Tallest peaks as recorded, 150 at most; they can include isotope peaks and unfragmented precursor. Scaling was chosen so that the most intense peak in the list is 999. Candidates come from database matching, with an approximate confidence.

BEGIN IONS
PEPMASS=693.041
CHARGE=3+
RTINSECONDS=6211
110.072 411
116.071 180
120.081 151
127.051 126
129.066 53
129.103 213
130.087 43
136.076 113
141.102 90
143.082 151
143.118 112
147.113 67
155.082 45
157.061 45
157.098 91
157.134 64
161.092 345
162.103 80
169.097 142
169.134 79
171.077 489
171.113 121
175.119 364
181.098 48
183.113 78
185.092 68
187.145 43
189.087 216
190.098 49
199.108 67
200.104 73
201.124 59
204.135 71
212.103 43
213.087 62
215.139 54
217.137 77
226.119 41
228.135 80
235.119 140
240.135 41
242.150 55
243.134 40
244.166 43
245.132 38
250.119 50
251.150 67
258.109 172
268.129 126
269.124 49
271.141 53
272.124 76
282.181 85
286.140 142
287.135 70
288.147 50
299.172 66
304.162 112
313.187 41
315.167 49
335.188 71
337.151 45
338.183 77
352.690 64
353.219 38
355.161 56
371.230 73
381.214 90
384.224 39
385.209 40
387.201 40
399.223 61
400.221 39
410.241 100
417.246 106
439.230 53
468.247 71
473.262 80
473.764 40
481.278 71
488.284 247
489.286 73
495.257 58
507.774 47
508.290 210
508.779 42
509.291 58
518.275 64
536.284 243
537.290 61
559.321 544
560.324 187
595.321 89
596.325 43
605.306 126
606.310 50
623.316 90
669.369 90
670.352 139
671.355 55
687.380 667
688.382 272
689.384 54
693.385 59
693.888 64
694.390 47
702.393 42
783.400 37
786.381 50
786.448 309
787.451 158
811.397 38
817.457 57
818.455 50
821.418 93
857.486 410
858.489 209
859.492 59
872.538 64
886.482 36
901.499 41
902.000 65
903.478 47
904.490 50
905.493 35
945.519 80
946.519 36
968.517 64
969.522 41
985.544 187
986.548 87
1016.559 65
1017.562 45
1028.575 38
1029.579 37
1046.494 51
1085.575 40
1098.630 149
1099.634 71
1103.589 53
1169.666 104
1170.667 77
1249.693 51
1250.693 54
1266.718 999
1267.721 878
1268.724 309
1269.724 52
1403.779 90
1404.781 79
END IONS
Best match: TSSPTSLHPALQAVQAAIER
ID confidence: very high, 99%
Runners-up: none
Elemental formula: C89H149N27O30
Calculated monoisotopic mass: 2076.0964 Da
Share of listed intensity explained: 73%
Order not shown by the fragments: T1-S2, P4-L7
Explained peaks:
1266.718,y12
1267.721,y12 iso1
687.380,y6
559.321,y5
171.077,b2-H2O
110.072,imm(H)
857.486,y8
175.119,y1
161.092,a2
786.448,y7
1268.724,y12 iso2
688.382,y6 iso1
488.284,y4
536.284,PTSLH internal
189.087,b2
858.489,y8 iso1
560.324,y5 iso1
985.544,y9
258.109,b3-H2O
787.451,y7 iso1
143.082,AA internal
1098.630,y10
169.097,PA internal
286.140,SPT internal
235.119,HP internal
670.352,y6-NH3
268.129,SPT-H2O internal
171.113,AV internal
143.118,AV-CO internal
304.162,y2
417.246,y3
1169.666,y11
410.241,PALQ internal
157.098,SP-CO internal
141.102,PA-CO internal
669.369,y6-H2O
1403.779,y13
986.548,y9 iso1
282.181,PAL internal
228.135,VQ internal
1404.781,y13 iso1
183.113,SL-H2O internal
1170.667,y11 iso1
338.183,SLH internal
272.124,SSP internal
489.286,y4 iso1
200.104,QA internal
1099.634,y10 iso1
335.188,y6-H2O^2
481.278,PALQA internal
287.135,y2-NH3
185.092,SP internal
251.150,LH internal
199.108,PT internal
299.172,QAV internal
902.000,y17^2 iso1
968.517,y9-NH3
537.290,PTSLH internal iso1
399.223,PTSL internal
201.124,SL internal
859.492,y8 iso2
355.161,b4-H2O
671.355,y6-NH3 iso1
242.150,LQ internal
215.139,IE-CO internal
1250.693,y12-NH3 iso1
689.384,y6 iso2
271.141,QAA internal
439.230,TSLH internal
1269.724,y12 iso3
1249.693,y12-NH3
181.098,PT-H2O internal
702.393,y13^2
313.187,ALQ internal
901.499,y17^2
969.522,y9-NH3 iso1
385.209,AAIE internal
243.134,IE internal
384.224,ALQA internal
400.221,y3-NH3
811.397,b8
783.400,a8

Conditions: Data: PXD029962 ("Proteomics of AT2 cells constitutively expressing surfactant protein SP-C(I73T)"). The analysed material came from Mus musculus. Sample conditions: strain: C57BL/6J; material: isolated lung alveolar type 2 cells; genotype: Sftpc I73T knock-in with Emc3 deletion in AT2 cells (I73T/CreERT;Emc3 flox/flox). Protease used: trypsin. Setup: Q Exactive HF, HCD.